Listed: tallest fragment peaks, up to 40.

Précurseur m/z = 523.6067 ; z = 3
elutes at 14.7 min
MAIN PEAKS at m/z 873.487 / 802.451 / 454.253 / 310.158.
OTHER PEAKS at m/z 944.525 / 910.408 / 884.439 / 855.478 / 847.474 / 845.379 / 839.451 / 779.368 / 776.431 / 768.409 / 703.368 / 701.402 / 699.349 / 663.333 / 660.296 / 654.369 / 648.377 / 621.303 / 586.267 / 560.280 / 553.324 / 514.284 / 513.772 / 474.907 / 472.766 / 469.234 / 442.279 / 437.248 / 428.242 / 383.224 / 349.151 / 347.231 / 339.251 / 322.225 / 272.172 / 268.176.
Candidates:
#1 TQEAISASGHAIEVR (low)
Measured neutral mass: 1567.798 Da
Explained peaks: 513.772 is y10^2+

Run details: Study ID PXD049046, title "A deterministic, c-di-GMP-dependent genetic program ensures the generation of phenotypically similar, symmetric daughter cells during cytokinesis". The specimen is from Myxococcus xanthus. Sample conditions: material: cells; treatment: biotin 100 µM and cephalexin 35 µg/ml; time: 4 h; medium: 1% CTT liquid medium; extract: streptavidin enrichment of biotinylated proteins, on-bead tryptic digest. The protease used was trypsin. Precursors were fragmented using HCD; instrument: Orbitrap Exploris 480.